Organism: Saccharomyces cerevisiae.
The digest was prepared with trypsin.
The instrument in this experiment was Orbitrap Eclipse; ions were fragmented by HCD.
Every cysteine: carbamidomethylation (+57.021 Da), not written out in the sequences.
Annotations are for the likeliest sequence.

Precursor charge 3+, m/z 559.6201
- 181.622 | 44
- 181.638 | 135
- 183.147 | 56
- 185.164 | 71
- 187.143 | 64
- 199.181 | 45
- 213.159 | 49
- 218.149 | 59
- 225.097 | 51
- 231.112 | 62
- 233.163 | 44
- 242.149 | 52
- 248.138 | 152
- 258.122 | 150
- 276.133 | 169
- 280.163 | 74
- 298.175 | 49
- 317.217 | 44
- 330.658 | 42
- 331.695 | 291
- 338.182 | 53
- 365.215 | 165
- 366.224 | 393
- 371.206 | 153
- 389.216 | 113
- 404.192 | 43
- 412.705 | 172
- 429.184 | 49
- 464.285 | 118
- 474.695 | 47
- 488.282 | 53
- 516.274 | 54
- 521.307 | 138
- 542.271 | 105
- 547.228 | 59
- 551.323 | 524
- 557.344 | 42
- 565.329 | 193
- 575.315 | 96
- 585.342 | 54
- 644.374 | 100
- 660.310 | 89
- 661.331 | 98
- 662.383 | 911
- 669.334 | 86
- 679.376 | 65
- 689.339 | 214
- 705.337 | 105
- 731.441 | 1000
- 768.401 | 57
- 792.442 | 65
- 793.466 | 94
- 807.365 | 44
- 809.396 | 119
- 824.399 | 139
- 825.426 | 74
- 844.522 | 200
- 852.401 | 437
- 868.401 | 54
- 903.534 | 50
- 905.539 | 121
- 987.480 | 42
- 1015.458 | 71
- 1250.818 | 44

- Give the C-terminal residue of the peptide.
  Lysine, symbol K.

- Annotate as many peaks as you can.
  218.149 [y2 +AK] | 365.215 [y3 +F] | 464.285 [y4 +V] | 565.329 [y5 +T] | 662.383 [y6 +P] | 331.695 [y6++] | 429.184 [b4] | 542.271 [b5 +L] | 689.339 [b6 +F] | 852.401 [b7 +Y] | 1015.458 [b8 +Y] | 644.374 [y6-H2O] | 824.399 [a7] | 280.163 [int PTV-H2O] | 298.175 [int PTV] | 338.182 [int SHL]

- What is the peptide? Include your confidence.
  GFSHLFYYPTVFAK, 0.99

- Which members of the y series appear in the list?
  y2, y3, y4, y5 and y6.

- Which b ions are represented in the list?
  b4, b5, b6, b7 and b8.

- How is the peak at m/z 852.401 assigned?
  m/z 852.401 is identified as b7, representing the first 7 residues (GFSHLFY), charge 1+.